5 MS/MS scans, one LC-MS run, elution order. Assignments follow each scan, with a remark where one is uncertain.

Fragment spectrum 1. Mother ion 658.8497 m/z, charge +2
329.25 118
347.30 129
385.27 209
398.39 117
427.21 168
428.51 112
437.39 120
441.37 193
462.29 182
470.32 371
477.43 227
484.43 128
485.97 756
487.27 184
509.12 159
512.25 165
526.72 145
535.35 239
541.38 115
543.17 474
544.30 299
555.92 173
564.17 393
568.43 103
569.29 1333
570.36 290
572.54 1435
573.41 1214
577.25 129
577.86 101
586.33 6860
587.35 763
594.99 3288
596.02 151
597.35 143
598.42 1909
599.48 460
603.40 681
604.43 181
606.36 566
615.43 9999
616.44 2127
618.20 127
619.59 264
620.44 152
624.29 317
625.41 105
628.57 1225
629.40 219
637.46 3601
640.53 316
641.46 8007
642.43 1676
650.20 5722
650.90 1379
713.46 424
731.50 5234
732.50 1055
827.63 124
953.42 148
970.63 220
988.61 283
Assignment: [Carbamyl]-ERAADIRDVTK
Assignment confidence: 0.35
Not ruled out: something unlisted - 0.65
Peak assignments:
329.25 118 <none>
347.30 129 <none>
385.27 209 <none>
398.39 117 <none>
427.21 168 <none>
428.51 112 <none>
437.39 120 <none>
441.37 193 <none>
462.29 182 <none>
470.32 371 <none>
477.43 227 <none>
484.43 128 <none>
485.97 756 <none>
487.27 184 <none>
509.12 159 <none>
512.25 165 <none>
526.72 145 <none>
535.35 239 <none>
541.38 115 <none>
543.17 474 <none>
544.30 299 <none>
555.92 173 <none>
564.17 393 <none>
568.43 103 <none>
569.29 1333 <b5-NH3+>
570.36 290 <b5-NH3+ iso1>
572.54 1435 <none>
573.41 1214 <none>
577.25 129 <none>
577.86 101 <none>
586.33 6860 <b5+>
587.35 763 <b5+ iso1>
594.99 3288 <none>
596.02 151 <none>
597.35 143 <none>
598.42 1909 <none>
599.48 460 <none>
603.40 681 <none>
604.43 181 <none>
606.36 566 <none>
615.43 9999 <none>
616.44 2127 <none>
618.20 127 <none>
619.59 264 <none>
620.44 152 <none>
624.29 317 <none>
625.41 105 <none>
628.57 1225 <none>
629.40 219 <none>
637.46 3601 <none>
640.53 316 <none>
641.46 8007 <none>
642.43 1676 <none>
650.20 5722 <prec-H2O++>
650.90 1379 <none>
713.46 424 <y6-H2O+>
731.50 5234 <y6+>
732.50 1055 <y6+ iso1>
827.63 124 <none>
953.42 148 <none>
970.63 220 <none>
988.61 283 <y9+>

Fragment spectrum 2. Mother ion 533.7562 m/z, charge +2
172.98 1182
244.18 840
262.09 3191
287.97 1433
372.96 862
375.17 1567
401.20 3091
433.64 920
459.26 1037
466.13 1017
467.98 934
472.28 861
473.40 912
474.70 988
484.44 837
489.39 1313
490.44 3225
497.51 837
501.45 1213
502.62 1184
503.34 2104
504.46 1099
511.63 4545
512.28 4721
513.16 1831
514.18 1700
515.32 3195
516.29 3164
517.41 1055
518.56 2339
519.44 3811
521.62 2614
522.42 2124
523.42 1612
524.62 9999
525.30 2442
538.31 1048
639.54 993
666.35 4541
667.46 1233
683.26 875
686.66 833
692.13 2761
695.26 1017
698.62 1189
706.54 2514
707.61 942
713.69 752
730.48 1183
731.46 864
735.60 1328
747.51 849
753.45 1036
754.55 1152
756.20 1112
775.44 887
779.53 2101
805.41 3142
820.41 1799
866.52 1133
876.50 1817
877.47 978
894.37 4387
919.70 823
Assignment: [Carbamyl]-EDLQYLDK
Assignment confidence: 0.90
Modified residues: carbamylation on the N-terminus; Mass error: -0.0 ppm; Residues whose order the peaks leave open: D7-K8
Peak assignments:
172.98 1182 <b1+>
244.18 840 <y2-H2O+>
262.09 3191 <y2+>
287.97 1433 <b2+>
372.96 862 <none>
375.17 1567 <y3+>
401.20 3091 <b3+>
433.64 920 <none>
459.26 1037 <none>
466.13 1017 <none>
467.98 934 <none>
472.28 861 <none>
473.40 912 <none>
474.70 988 <none>
484.44 837 <none>
489.39 1313 <none>
490.44 3225 <none>
497.51 837 <none>
501.45 1213 <none>
502.62 1184 <none>
503.34 2104 <none>
504.46 1099 <none>
511.63 4545 <none>
512.28 4721 <none>
513.16 1831 <none>
514.18 1700 <none>
515.32 3195 <none>
516.29 3164 <none>
517.41 1055 <none>
518.56 2339 <none>
519.44 3811 <none>
521.62 2614 <none>
522.42 2124 <none>
523.42 1612 <none>
524.62 9999 <prec-H2O++>
525.30 2442 <none>
538.31 1048 <y4+>
639.54 993 <none>
666.35 4541 <y5+>
667.46 1233 <y5+ iso1>
683.26 875 <none>
686.66 833 <none>
692.13 2761 <b5+>
695.26 1017 <none>
698.62 1189 <none>
706.54 2514 <none>
707.61 942 <none>
713.69 752 <none>
730.48 1183 <none>
731.46 864 <none>
735.60 1328 <none>
747.51 849 <none>
753.45 1036 <none>
754.55 1152 <none>
756.20 1112 <none>
775.44 887 <none>
779.53 2101 <y6+>
805.41 3142 <b6+>
820.41 1799 <none>
866.52 1133 <none>
876.50 1817 <y7-H2O+>
877.47 978 <y7-H2O+ iso1>
894.37 4387 <y7+>
919.70 823 <none>

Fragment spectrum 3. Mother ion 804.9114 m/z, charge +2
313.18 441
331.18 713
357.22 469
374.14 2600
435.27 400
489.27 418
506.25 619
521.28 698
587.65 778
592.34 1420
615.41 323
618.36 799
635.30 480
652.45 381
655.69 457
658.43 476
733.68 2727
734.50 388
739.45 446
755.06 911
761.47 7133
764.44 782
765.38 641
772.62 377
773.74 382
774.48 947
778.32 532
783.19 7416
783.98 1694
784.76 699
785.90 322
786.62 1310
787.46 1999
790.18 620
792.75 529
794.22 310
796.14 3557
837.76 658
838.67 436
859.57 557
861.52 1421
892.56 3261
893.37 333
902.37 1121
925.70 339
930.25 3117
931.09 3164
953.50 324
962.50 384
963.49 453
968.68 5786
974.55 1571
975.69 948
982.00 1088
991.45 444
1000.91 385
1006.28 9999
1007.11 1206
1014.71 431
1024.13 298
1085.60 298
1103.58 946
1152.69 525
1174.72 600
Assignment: [Carbamyl]-VYEAEIKDELTAGK
Assignment confidence: 0.35
Not ruled out: something unlisted - 0.65
Peak assignments:
313.18 441 <none>
331.18 713 <none>
357.22 469 <none>
374.14 2600 <none>
435.27 400 <b3+>
489.27 418 <y5+>
506.25 619 <b4+>
521.28 698 <none>
587.65 778 <none>
592.34 1420 <none>
615.41 323 <none>
618.36 799 <y6+>
635.30 480 <b5+>
652.45 381 <y12++>
655.69 457 <none>
658.43 476 <none>
733.68 2727 <none>
734.50 388 <none>
739.45 446 <none>
755.06 911 <none>
761.47 7133 <none>
764.44 782 <none>
765.38 641 <none>
772.62 377 <none>
773.74 382 <none>
774.48 947 <none>
778.32 532 <none>
783.19 7416 <none>
783.98 1694 <none>
784.76 699 <none>
785.90 322 <none>
786.62 1310 <none>
787.46 1999 <none>
790.18 620 <none>
792.75 529 <none>
794.22 310 <none>
796.14 3557 <prec-H2O++>
837.76 658 <none>
838.67 436 <none>
859.57 557 <none>
861.52 1421 <y8+>
892.56 3261 <none>
893.37 333 <none>
902.37 1121 <none>
925.70 339 <none>
930.25 3117 <none>
931.09 3164 <none>
953.50 324 <none>
962.50 384 <none>
963.49 453 <a8+>
968.68 5786 <none>
974.55 1571 <y9+>
975.69 948 <y9+ iso1>
982.00 1088 <none>
991.45 444 <b8+>
1000.91 385 <none>
1006.28 9999 <none>
1007.11 1206 <none>
1014.71 431 <none>
1024.13 298 <none>
1085.60 298 <y10-H2O+>
1103.58 946 <y10+>
1152.69 525 <none>
1174.72 600 <y11+>

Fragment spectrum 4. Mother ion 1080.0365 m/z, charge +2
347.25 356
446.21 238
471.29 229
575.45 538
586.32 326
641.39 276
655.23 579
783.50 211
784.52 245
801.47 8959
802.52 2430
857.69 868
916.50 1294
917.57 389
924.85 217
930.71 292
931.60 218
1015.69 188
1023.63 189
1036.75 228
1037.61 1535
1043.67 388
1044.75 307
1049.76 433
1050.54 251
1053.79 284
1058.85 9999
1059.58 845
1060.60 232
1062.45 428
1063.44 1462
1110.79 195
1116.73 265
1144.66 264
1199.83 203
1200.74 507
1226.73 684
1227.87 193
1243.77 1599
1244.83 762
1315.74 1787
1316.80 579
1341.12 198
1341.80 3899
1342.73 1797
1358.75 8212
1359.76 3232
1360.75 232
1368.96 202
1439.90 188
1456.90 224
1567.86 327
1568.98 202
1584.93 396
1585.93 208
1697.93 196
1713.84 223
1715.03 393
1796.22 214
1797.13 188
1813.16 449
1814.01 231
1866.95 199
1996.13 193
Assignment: [Carbamyl]-AAMETGVARITVDPEEVAEK
Assignment confidence: 0.70
Not ruled out: something unlisted - 0.30
Peak assignments:
347.25 356 <y3+>
446.21 238 <b4+>
471.29 229 <none>
575.45 538 <y5+>
586.32 326 <b6-H2O+>
641.39 276 <none>
655.23 579 <none>
783.50 211 <y7-H2O+>
784.52 245 <y7-NH3+>
801.47 8959 <y7+>
802.52 2430 <y7+ iso1>
857.69 868 <y16++ or b16++>
916.50 1294 <y8+>
917.57 389 <y8+ iso1>
924.85 217 <none>
930.71 292 <b9+>
931.60 218 <b9+ iso1>
1015.69 188 <none>
1023.63 189 <none>
1036.75 228 <none>
1037.61 1535 <none>
1043.67 388 <b10+>
1044.75 307 <b10+ iso1>
1049.76 433 <none>
1050.54 251 <none>
1053.79 284 <none>
1058.85 9999 <none>
1059.58 845 <none>
1060.60 232 <none>
1062.45 428 <none>
1063.44 1462 <none>
1110.79 195 <none>
1116.73 265 <none>
1144.66 264 <b11+>
1199.83 203 <none>
1200.74 507 <none>
1226.73 684 <b12-NH3+>
1227.87 193 <b12-NH3+ iso1>
1243.77 1599 <b12+>
1244.83 762 <b12+ iso1>
1315.74 1787 <none>
1316.80 579 <none>
1341.12 198 <none>
1341.80 3899 <b13-NH3+>
1342.73 1797 <b13-NH3+ iso1>
1358.75 8212 <b13+>
1359.76 3232 <b13+ iso1>
1360.75 232 <none>
1368.96 202 <y12-NH3+>
1439.90 188 <y13-NH3+>
1456.90 224 <y13+>
1567.86 327 <b15-NH3+>
1568.98 202 <b15-NH3+ iso1>
1584.93 396 <b15+>
1585.93 208 <b15+ iso1>
1697.93 196 <none>
1713.84 223 <b16+>
1715.03 393 <none>
1796.22 214 <none>
1797.13 188 <none>
1813.16 449 <b17+>
1814.01 231 <b17+ iso1>
1866.95 199 <b18-NH3+>
1996.13 193 <b19-NH3+>

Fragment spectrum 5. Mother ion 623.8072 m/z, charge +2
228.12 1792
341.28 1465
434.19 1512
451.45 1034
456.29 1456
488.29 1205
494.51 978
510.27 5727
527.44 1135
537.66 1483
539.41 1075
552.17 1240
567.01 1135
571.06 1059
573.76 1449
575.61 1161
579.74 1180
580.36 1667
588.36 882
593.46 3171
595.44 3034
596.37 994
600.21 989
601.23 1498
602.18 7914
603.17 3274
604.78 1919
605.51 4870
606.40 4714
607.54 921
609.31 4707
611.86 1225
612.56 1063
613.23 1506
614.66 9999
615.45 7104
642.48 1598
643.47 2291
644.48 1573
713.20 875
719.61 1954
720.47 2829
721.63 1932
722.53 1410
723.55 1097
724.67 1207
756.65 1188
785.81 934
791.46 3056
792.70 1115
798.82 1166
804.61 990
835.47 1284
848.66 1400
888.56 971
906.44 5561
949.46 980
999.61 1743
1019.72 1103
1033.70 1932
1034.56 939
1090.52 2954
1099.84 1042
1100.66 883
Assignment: [Carbamyl]-IALDADGNWTK
Assignment confidence: 0.85
Not ruled out: something unlisted - 0.15
Modified residues: carbamylation on the N-terminus; Mass error: +0.7 ppm; Residues whose order the peaks leave open: G7-N8, T10-K11
Peak assignments:
228.12 1792 <b2+>
341.28 1465 <b3+>
434.19 1512 <y3+>
451.45 1034 <none>
456.29 1456 <b4+>
488.29 1205 <none>
494.51 978 <none>
510.27 5727 <y9++>
527.44 1135 <b5+>
537.66 1483 <none>
539.41 1075 <none>
552.17 1240 <none>
567.01 1135 <none>
571.06 1059 <none>
573.76 1449 <none>
575.61 1161 <none>
579.74 1180 <none>
580.36 1667 <none>
588.36 882 <y5-NH3+>
593.46 3171 <none>
595.44 3034 <none>
596.37 994 <none>
600.21 989 <none>
601.23 1498 <none>
602.18 7914 <none>
603.17 3274 <none>
604.78 1919 <none>
605.51 4870 <y5+>
606.40 4714 <none>
607.54 921 <none>
609.31 4707 <none>
611.86 1225 <none>
612.56 1063 <none>
613.23 1506 <none>
614.66 9999 <prec-H2O++>
615.45 7104 <none>
642.48 1598 <b6+>
643.47 2291 <none>
644.48 1573 <none>
713.20 875 <none>
719.61 1954 <none>
720.47 2829 <y6+>
721.63 1932 <none>
722.53 1410 <none>
723.55 1097 <none>
724.67 1207 <none>
756.65 1188 <none>
785.81 934 <none>
791.46 3056 <y7+>
792.70 1115 <none>
798.82 1166 <none>
804.61 990 <none>
835.47 1284 <none>
848.66 1400 <none>
888.56 971 <none>
906.44 5561 <y8+>
949.46 980 <none>
999.61 1743 <b9+>
1019.72 1103 <y9+>
1033.70 1932 <none>
1034.56 939 <none>
1090.52 2954 <y10+>
1099.84 1042 <none>
1100.66 883 <none>

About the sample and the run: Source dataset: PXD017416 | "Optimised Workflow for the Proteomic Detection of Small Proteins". The sample was prepared from Bacillus subtilis subsp. subtilis str. 168. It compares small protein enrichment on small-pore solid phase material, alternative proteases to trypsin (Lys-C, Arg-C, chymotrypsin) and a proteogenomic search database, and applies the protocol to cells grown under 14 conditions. Recorded for this sample: strain: 168 trp+; material: cells; extract: Lys-C digest; method: LTQ Orbitrap Elite, CID. The digest was prepared with trypsin. For these spectra the fragmentation method was CID. Fragment m/z values are accurate only to about 0.5.